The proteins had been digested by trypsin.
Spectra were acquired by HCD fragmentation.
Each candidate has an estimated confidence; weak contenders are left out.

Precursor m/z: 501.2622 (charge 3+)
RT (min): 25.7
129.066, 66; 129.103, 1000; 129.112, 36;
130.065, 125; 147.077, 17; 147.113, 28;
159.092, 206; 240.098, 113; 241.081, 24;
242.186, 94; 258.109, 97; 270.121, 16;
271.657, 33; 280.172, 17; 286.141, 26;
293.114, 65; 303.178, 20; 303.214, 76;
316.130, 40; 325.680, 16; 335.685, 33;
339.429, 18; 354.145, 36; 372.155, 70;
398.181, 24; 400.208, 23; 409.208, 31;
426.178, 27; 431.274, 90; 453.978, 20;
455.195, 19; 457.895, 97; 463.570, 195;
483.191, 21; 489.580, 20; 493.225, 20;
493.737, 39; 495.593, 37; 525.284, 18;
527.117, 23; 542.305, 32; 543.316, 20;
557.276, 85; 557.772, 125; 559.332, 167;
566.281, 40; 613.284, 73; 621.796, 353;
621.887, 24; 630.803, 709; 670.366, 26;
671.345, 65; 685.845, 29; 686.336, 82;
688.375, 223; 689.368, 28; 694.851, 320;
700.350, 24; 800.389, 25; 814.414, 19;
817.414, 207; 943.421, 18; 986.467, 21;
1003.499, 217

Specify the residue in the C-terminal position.
Lysine, K.

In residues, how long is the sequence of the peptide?
It has 11 residues.

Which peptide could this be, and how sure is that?
LKEQWEEQQRK [99%]

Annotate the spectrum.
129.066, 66 [n/a]; 129.103, 1000 [y1-H2O]; 129.112, 36 [imm(R)];
130.065, 125 [n/a]; 147.077, 17 [n/a]; 147.113, 28 [y1];
159.092, 206 [imm(W)]; 240.098, 113 [internal EQ-H2O]; 241.081, 24 [n/a];
242.186, 94 [b2]; 258.109, 97 [internal EQ]; 270.121, 16 [n/a];
271.657, 33 [y4-NH3²⁺]; 280.172, 17 [y4²⁺]; 286.141, 26 [n/a];
293.114, 65 [n/a]; 303.178, 20 [n/a]; 303.214, 76 [y2];
316.130, 40 [internal WE]; 325.680, 16 [n/a]; 335.685, 33 [y5-H2O²⁺];
339.429, 18 [n/a]; 354.145, 36 [n/a]; 372.155, 70 [n/a];
398.181, 24 [n/a]; 400.208, 23 [y6-H2O²⁺]; 409.208, 31 [y6²⁺];
426.178, 27 [n/a]; 431.274, 90 [y3]; 453.978, 20 [n/a];
455.195, 19 [n/a]; 457.895, 97 [n/a]; 463.570, 195 [y10³⁺];
483.191, 21 [n/a]; 489.580, 20 [n/a]; 493.225, 20 [n/a];
493.737, 39 [y7-NH3²⁺]; 495.593, 37 [prec-NH3³⁺]; 525.284, 18 [n/a];
527.117, 23 [n/a]; 542.305, 32 [y4-NH3]; 543.316, 20 [n/a];
557.276, 85 [y8-H2O²⁺]; 557.772, 125 [y8-NH3²⁺]; 559.332, 167 [y4];
566.281, 40 [y8²⁺]; 613.284, 73 [n/a]; 621.796, 353 [y9-H2O²⁺];
621.887, 24 [n/a]; 630.803, 709 [y9²⁺]; 670.366, 26 [y5-H2O];
671.345, 65 [y5-NH3]; 685.845, 29 [y10-H2O²⁺]; 686.336, 82 [y10-NH3²⁺];
688.375, 223 [y5]; 689.368, 28 [n/a]; 694.851, 320 [y10²⁺];
700.350, 24 [n/a]; 800.389, 25 [y6-NH3]; 814.414, 19 [b6];
817.414, 207 [y6]; 943.421, 18 [n/a]; 986.467, 21 [y7-NH3];
1003.499, 217 [y7]